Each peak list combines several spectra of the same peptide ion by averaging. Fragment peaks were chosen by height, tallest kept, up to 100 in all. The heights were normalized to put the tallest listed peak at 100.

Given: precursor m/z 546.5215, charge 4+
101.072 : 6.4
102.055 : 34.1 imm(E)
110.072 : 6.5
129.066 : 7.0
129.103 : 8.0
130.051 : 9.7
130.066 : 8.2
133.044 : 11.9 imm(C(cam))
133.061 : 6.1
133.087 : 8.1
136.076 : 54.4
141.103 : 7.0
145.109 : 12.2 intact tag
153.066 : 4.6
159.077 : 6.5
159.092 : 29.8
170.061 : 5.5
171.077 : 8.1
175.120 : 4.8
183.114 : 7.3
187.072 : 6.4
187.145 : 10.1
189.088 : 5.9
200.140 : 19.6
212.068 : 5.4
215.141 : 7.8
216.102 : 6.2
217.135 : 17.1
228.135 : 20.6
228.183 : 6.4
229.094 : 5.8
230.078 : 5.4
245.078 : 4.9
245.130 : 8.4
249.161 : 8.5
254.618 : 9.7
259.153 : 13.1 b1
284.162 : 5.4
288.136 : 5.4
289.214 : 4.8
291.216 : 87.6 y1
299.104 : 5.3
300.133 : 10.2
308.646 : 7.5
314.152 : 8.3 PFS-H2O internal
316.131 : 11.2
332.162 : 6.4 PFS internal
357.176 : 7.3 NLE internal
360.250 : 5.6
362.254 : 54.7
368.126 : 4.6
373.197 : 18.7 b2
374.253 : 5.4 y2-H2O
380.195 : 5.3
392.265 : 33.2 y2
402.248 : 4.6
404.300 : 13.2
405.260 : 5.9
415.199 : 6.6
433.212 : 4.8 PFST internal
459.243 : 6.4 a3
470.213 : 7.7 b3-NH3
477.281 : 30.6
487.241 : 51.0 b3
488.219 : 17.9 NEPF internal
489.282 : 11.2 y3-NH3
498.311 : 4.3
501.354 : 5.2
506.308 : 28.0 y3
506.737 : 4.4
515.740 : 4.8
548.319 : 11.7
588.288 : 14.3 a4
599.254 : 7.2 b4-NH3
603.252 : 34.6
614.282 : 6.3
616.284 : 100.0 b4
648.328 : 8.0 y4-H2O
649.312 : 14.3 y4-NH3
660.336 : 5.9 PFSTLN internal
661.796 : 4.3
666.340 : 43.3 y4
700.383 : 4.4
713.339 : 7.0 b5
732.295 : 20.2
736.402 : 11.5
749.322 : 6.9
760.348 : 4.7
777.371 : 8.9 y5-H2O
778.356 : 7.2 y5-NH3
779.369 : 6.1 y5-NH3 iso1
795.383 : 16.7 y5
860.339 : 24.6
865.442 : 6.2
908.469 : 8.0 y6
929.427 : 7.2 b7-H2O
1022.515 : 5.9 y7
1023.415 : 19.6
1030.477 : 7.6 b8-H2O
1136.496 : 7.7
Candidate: (+144.10)-NNNEPFSTLNLEC(+57.02)NTK(+144.10)
Match confidence: near certain
Calculated mass: 2182.0568 Da; Matched intensity: 48%; Cleavages seen: 12 of 15

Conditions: Organism of origin: Plasmodium falciparum. Fragmented by HCD.